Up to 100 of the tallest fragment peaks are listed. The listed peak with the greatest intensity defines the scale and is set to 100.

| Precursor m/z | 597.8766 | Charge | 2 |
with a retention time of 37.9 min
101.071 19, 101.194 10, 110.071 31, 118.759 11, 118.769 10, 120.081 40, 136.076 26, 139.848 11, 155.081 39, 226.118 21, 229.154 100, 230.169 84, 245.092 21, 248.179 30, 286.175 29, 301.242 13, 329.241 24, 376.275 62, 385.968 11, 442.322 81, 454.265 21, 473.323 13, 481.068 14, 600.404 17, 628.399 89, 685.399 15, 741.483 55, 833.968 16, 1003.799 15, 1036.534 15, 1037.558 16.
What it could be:
1. [TMT6plex]-VLWIPAGPL [0.99]
Elemental formula: C57[13C]4H96N11[15N]O12
Mass error: +0.9 ppm
Matched intensity: 60%
Taxon: Gallus gallus
Precursor neutral mass: 1193.739 Da
What each peak is:
229.154 y2
286.175 y3
454.265 y5
329.241 b1
442.322 b2
628.399 b3
741.483 b4
301.242 a1
600.404 a3
155.081 int. GP
226.118 int. PAG
230.169 cleaved tag

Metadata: Taxonomy: Gallus gallus. Sample details: strain: specific-pathogen-free chicken; material: bursa of Fabricius; fraction: 5. Digestion protease: trypsin. Instrument: Q Exactive Plus (fragmentation by HCD).